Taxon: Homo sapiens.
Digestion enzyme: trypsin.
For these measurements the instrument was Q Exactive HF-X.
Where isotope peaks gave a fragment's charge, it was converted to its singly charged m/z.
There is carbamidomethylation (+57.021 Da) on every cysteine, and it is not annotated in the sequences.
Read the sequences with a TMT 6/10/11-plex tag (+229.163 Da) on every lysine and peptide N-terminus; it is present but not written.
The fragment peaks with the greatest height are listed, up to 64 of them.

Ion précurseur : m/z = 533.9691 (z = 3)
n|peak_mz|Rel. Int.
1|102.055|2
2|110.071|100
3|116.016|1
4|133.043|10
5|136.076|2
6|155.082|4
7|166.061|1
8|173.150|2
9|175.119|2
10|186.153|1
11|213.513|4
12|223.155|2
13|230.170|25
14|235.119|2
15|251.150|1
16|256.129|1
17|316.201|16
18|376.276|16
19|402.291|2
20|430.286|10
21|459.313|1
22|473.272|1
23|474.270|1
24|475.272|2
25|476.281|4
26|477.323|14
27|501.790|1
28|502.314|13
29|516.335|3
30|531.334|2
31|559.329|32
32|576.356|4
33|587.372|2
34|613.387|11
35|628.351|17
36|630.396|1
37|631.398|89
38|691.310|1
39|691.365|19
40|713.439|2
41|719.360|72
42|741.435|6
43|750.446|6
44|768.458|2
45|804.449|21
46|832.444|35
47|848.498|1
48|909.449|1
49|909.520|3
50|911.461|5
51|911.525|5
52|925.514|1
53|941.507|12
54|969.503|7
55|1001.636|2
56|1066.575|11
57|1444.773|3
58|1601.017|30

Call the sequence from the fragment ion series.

Taking the precursor at m/z 533.9691 with its charge of 3+, we get a neutral mass of 1598.885 Da.

y series, read from the C-terminus, starting from water plus a proton (19.018):
y1 376.276: +357.258 = K(+229.16)
y2 477.323: +101.047 = T
y4 631.398: +154.075 = a gap that fits G + P (order open)
y5 768.458: +137.060 = H
Intact peptide (MH+) less the final y ion: 831.43 = a stretch that the mass alone does not identify

For the b series, read from the N-terminus and start from a proton (1.007):
b2 430.286: +429.279 = a gap that fits L/I + S, or T + V, after taking off the terminal +229.16 (order open)
b3 559.329: +129.043 = E
b4 719.360: +160.031 = C(+57.02)
b5 832.444: +113.084 = L/I
b6 969.503: +137.059 = H

Combined: [429.279 Da]ECLH[154.075 Da]TK. These steps give only the mass of each gap. Read L as L or I.

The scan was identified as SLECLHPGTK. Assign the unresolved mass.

429.279 Da is (tmt)-SL, whose residues add up to 429.279.
154.075 Da is PG, whose residues add up to 154.074.
The peptide's calculated mass is 1598.886 Da.

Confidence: 99%
Peak labels: 376.276 -> y1 | 477.323 -> y2 | 631.398 -> y4 | 316.201 -> y4++ | 768.458 -> y5 | 430.286 -> b2 | 559.329 -> b3 | 719.360 -> b4 | 832.444 -> b5 | 969.503 -> b6 | 459.313 -> y2-H2O | 516.335 -> y3-H2O | 613.387 -> y4-H2O | 750.446 -> y5-H2O | 402.291 -> a2 | 531.334 -> a3 | 691.365 -> a4 | 804.449 -> a5 | 941.507 -> a6 | 155.082 -> int PG | 223.155 -> int LH-CO | 235.119 -> int HP | 251.150 -> int LH | 256.129 -> int PGT | 102.055 -> E immonium | 110.071 -> H immonium | 133.043 -> C(cam) immonium | 230.170 -> cleaved tag